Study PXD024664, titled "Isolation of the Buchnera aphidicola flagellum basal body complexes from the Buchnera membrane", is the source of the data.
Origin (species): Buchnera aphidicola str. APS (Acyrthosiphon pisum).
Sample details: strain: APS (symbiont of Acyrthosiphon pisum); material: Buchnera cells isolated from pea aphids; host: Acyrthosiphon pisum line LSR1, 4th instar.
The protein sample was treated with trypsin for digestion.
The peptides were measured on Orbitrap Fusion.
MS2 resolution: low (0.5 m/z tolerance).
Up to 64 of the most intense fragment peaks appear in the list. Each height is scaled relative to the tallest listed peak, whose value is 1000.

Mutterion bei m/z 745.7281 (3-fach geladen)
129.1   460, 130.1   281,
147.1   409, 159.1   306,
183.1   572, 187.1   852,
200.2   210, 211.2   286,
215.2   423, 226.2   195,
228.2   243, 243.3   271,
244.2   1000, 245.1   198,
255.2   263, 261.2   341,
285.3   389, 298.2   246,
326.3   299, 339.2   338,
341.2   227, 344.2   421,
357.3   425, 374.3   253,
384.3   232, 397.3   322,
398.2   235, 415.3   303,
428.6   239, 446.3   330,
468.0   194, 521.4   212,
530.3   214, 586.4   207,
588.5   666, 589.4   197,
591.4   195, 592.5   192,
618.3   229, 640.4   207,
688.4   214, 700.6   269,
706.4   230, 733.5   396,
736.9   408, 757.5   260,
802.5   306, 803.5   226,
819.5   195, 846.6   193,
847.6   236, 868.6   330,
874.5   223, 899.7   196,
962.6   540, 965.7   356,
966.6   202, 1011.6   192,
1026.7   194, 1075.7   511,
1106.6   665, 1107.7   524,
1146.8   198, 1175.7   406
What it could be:
#1 TLEWSTSSPAPLYNFAIIPK, probability 0.99
Chemical formula: C106H159N23O30; Theoretical neutral mass: 2234.1623 Da; Precursor mass error: +0.1 ppm; Explained intensity: 36%; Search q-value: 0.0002
What each peak is: 244.2 y2 | 187.1 a2 | 588.5 y10²⁺ | 129.1 y1-H2O | 357.3 y3 | 215.2 b2 | 344.2 b3 | 147.1 y1 | 1175.7 y10 | 965.7 y8 | 339.2 y3-H2O | 802.5 y7 | 159.1 imm W | 874.5 b16-H2O²⁺ or b8-H2O | 688.4 y6 | 530.3 b4 | 966.6 y8 isotope | 226.2 y2-H2O